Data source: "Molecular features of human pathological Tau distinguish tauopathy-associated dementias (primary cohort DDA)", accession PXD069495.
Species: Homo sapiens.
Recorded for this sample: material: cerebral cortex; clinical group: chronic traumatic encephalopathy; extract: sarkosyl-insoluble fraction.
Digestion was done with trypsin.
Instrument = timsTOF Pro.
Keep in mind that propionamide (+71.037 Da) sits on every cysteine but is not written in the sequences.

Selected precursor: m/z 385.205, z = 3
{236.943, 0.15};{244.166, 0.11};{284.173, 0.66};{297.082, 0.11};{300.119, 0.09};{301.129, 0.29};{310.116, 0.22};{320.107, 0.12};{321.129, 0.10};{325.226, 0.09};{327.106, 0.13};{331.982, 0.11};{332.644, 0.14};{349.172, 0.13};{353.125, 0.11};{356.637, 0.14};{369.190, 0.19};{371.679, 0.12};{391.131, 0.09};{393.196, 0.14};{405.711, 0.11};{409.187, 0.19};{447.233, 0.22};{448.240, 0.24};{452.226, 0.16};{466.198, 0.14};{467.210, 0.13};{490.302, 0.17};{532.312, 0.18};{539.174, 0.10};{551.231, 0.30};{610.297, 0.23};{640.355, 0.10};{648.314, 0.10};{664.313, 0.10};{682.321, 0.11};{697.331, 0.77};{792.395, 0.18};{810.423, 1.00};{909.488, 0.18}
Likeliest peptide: FPVLSYYHK (confidence 99%)
Cleavages seen: 6 of 8
Neutral mass: 1152.593 Da
Order not shown by the fragments: F1-P2, H8-K9
Peak labels: y2 284.17; int. YH 301.13; y5^2 349.17; y6^2 405.71; y3 447.23; y4 610.30; y5 697.33; y6-18 792.40; y6 810.42; y7 909.49